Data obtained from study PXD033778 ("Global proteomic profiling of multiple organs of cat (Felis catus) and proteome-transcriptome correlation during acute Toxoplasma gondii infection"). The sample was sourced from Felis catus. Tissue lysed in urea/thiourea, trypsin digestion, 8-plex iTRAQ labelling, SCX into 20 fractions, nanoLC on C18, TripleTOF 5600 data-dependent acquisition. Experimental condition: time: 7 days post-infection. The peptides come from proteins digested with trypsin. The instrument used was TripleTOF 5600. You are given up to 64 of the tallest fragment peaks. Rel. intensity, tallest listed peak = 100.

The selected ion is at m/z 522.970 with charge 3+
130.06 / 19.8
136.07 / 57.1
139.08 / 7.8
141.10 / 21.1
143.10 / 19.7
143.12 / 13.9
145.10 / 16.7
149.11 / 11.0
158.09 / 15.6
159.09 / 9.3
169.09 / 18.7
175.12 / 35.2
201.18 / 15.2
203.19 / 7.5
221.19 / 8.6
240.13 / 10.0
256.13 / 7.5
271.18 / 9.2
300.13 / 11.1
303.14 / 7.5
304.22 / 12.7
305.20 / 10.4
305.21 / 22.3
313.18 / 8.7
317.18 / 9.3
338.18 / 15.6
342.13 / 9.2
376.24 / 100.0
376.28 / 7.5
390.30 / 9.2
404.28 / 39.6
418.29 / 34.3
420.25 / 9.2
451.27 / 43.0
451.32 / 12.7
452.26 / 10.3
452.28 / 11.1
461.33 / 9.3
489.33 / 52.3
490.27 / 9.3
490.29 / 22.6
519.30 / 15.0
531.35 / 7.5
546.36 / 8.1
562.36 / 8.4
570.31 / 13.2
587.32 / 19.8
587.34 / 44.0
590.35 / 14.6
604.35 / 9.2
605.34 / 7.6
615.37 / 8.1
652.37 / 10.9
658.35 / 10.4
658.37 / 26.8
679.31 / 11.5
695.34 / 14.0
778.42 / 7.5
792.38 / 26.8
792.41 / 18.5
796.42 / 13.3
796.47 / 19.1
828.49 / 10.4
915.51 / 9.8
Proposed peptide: [+304.2054]-ALYSGIAPAMLR (almost certain)
Modified residues: an iTRAQ 8-plex tag on the N-terminus
Calculated monoisotopic mass: 1565.8906 Da
Source protein: Solute carrier family 25 member 30 (SLC25A30, A0ABI7ZUK4)
Residues: 118-129
Stretches of unproven order: A9-L11
Peak assignments:
- y1, 175.12
- y4, 490.29
- y5, 587.34
- y6, 658.37
- y8, 828.49
- y9, 915.51
- b1, 376.24
- b2, 489.33
- b5, 796.47
- y5-NH3, 570.31
- y11-H2O++, 587.32
- a2, 461.33
- APA internal, 240.13
- imm Y, 136.07